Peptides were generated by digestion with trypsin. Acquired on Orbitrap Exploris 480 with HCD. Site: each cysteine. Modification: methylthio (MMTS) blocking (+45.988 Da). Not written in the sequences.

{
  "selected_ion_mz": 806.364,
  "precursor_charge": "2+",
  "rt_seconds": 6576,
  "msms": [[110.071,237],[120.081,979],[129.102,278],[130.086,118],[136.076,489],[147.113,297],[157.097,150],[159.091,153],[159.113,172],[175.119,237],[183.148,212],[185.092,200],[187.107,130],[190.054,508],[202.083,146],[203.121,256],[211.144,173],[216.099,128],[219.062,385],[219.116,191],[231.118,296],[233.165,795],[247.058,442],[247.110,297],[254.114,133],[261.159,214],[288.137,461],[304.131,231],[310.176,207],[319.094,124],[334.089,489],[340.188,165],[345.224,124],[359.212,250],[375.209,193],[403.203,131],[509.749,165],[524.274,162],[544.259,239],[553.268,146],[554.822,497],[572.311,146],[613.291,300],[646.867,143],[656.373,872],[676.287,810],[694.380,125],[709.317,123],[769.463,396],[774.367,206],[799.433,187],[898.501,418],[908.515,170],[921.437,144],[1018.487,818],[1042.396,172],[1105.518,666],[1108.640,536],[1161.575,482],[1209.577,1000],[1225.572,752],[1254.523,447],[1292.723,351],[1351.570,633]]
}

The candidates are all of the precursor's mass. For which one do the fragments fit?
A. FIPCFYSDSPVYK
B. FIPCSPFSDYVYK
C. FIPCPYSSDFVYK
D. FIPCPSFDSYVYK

B: FIPCSPFSDYVYK.

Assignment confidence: firm, 99%
What each peak is:
  120.08 F immonium
  129.10 y1-H2O
  130.09 y1-NH3
  136.08 Y immonium
  147.11 y1
  233.17 a2
  261.16 b2
  310.18 y2
  334.09 internal PCS
  509.75 y8(2+)
  544.26 y9-H2O(2+)
  553.27 y9(2+)
  572.31 y4
  676.29 y11(2+)
  709.32 internal PFSDYV
  774.37 y6
  921.44 y7
  1018.49 y8
  1105.52 y9
  1254.52 y10
  1351.57 y11